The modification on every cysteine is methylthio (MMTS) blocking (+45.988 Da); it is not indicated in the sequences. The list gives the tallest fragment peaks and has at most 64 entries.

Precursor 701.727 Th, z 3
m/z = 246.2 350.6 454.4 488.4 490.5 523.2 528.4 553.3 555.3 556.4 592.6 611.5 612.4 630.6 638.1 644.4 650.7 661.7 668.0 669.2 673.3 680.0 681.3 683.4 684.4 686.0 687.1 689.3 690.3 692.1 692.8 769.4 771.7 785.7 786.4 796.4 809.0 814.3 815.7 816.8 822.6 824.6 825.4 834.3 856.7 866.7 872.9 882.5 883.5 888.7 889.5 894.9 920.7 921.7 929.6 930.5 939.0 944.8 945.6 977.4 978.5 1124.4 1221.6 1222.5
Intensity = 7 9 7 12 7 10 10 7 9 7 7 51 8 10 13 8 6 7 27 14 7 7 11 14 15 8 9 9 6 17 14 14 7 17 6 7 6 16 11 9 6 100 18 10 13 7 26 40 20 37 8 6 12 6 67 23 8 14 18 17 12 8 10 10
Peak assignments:
246.2: y2
490.5: b9(2+)
553.3: b5
611.5: y10(2+)
630.6: y16(3+)
668.0: y11(2+)
681.3: y6-H2O
769.4: b7
796.4: y7-H2O
814.3: y7
824.6: y14(2+)
882.5: b8
883.5: b8+i
888.7: y15(2+)
920.7: b16-H2O(2+)
929.6: b16(2+)
944.8: y16(2+)
977.4: y8
978.5: y8+i
1124.4: y9
1221.6: y10
Ranked matches:
1. TLIKPSELPFYDPVKEVK (confident)
Calculated mass: 2102.1663 Da; Bond coverage: 10 of 17; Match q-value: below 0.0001; Order not shown by the fragments: T1-L2, S6-E7, D12-E16, V17-K18

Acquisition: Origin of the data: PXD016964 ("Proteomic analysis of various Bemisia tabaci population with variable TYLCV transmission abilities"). Species of origin: Bemisia tabaci. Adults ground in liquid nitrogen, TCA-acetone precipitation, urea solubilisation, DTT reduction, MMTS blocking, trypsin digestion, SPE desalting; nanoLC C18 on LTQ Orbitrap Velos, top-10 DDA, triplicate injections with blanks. Recorded for this sample: material: whole adult insects; medium: cotton seedlings. Peptides were generated by digestion with trypsin. The instrument used was LTQ Orbitrap Velos. Fragments were measured at unit resolution, so match them within 0.5 m/z.